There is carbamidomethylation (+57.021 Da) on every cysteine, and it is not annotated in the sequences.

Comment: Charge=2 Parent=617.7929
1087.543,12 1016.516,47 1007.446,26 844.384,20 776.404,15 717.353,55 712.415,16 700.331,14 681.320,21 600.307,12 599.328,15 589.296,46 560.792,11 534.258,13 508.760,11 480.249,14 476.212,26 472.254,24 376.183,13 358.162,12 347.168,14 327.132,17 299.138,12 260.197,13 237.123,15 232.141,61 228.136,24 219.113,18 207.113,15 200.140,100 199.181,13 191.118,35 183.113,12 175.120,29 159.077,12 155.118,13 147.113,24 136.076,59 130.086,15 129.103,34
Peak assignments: y(1) +K (147.113); y(3) +ND (376.183); y(5) +SA (534.258); y(6) +F (681.320); y(7) +Y (844.384); y(8) +Y (1007.446); b(2) +NI (228.136); y(1)-H2O (129.103); y(1)-NH3 (130.086); a(2) (200.140); imm Y (136.076)
Putative peptide: NIYYFSANDK (confidence 0.99)
Elemental formula: C57H79N13O18
Calculated mass: 1233.5666 Da
Error: +3.8 ppm
Matched intensity: 36%
Precursor neutral mass: 1233.571 Da

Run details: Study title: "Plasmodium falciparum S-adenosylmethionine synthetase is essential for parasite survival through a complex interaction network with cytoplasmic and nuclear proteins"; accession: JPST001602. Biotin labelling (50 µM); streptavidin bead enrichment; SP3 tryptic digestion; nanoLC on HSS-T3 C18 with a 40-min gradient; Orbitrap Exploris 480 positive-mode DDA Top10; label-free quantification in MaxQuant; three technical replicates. Sample details: organism: Plasmodium falciparum; strain: NF54; extract: streptavidin pull-down of biotinylated proteins; method: nanoLC-MS/MS Orbitrap Exploris 480 DDA positive mode. Proteolytic enzyme: trypsin. Fragmentation was done with HCD.